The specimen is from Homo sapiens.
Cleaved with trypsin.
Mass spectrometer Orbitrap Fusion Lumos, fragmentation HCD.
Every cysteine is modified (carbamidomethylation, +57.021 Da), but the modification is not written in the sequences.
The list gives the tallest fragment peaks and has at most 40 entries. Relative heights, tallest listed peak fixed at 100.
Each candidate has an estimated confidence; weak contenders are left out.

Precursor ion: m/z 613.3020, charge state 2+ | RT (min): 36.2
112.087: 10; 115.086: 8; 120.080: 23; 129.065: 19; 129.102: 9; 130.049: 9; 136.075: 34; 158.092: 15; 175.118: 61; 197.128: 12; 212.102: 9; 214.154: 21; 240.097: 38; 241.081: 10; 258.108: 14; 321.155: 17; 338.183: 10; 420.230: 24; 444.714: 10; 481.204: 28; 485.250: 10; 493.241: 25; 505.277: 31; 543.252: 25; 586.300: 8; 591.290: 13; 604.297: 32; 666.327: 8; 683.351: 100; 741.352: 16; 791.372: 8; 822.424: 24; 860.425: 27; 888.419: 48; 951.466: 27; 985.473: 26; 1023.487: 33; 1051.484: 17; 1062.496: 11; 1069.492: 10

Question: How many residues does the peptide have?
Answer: The peptide is 9 residues long.

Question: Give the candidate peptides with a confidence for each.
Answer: [Acetyl]-SQERPTFYR
ID confidence: very strong, 99%

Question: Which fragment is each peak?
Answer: 175.118 y1, 338.183 y2, 485.250 y3, 586.300 y4, 683.351 y5, 420.230 y6++, 130.049 b1, 258.108 b2, 543.252 b4, 741.352 b6, 888.419 b7, 444.714 b7++, 1051.484 b8, 158.092 y1-NH3, 321.155 y2-NH3, 666.327 y5-NH3, 822.424 y6-NH3, 951.466 y7-NH3, 240.097 b2-H2O, 241.081 b2-NH3, 860.425 a7, 1023.487 a8, 604.297 parent-H2O++, 112.087 immonium R-NH3, 120.080 immonium F, 136.075 immonium Y

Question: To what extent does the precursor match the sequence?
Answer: Theoretical m/z = 613.3016, thus error = +0.6 ppm.

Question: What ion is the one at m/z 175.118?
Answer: The m/z 175.118 peak is y1, meaning the last residue (R), charge 1+.